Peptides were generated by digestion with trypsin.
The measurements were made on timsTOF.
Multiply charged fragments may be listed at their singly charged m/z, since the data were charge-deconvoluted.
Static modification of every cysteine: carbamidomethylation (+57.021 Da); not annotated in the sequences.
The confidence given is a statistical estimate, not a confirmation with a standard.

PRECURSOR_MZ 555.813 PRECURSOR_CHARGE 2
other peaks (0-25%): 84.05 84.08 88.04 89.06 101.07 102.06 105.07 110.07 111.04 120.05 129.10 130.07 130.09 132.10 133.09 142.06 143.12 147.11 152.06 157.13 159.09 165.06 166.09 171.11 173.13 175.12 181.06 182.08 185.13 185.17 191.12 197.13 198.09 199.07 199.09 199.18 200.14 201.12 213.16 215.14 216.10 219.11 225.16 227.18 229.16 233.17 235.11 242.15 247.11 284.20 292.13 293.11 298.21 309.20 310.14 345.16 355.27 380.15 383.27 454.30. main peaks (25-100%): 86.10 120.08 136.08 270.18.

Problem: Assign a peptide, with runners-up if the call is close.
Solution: GLVLIAFSQY 98%

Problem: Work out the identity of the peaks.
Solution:
86.10 imm L/I
120.08 imm F
270.18 b3
136.08 imm Y
171.11 b2
143.12 a2
216.10 internal-SQ
182.08 y1
101.07 imm Q
84.05 imm Q-NH3
293.11 y2-NH3
292.13 y2-H2O
199.18 internal-LI-CO
383.27 b4
219.11 internal-AF
380.15 y3-NH3
227.18 internal-LI
185.17 internal-LV-CO
185.13 internal-IA
157.13 internal-IA-CO
213.16 internal-LV
310.14 y2
191.12 internal-AF-CO
235.11 internal-FS
298.21 internal-LIA
198.09 internal-SQ-H2O
355.27 a4

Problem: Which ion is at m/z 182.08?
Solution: At m/z 182.08 the ion is y1, which denotes the last residue (Y), charge 1+.

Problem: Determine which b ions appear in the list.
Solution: b2, b3 and b4.

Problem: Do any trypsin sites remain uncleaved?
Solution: The peptide contains none.